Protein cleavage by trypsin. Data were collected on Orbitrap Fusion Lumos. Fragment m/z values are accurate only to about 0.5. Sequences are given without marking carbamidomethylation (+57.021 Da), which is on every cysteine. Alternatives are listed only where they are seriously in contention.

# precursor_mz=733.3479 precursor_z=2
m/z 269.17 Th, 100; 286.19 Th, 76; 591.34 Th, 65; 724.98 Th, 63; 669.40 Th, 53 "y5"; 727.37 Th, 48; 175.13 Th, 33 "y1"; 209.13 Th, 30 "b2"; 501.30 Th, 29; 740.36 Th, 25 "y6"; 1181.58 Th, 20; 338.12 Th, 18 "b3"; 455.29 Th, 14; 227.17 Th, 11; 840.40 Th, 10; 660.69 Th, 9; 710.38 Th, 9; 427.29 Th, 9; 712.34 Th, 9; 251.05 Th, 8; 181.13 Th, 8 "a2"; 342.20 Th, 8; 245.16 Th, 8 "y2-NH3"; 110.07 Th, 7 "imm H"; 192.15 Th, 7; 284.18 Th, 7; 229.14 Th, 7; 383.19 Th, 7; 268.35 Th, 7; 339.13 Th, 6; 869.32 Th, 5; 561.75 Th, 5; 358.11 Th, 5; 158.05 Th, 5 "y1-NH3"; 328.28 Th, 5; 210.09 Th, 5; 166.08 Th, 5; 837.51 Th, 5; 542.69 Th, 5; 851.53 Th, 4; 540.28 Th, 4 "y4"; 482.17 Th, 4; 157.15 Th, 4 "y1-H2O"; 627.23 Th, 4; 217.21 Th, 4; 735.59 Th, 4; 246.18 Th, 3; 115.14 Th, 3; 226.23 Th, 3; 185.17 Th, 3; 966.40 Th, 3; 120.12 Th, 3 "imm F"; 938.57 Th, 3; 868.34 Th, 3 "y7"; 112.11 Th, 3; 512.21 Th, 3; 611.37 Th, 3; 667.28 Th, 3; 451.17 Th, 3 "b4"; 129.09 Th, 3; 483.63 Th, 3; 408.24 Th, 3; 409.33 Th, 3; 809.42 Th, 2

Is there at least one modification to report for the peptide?
The answer is no.

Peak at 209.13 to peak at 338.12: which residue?
Peak-to-peak difference 128.99; matches glutamate (E), residue mass 129.04.

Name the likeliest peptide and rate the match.
AHELFQAEMFSR (0.99)

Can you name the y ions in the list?
y1, y4, y5, y6 and y7.

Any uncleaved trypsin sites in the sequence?
None present.

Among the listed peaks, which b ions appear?
b2, b3 and b4.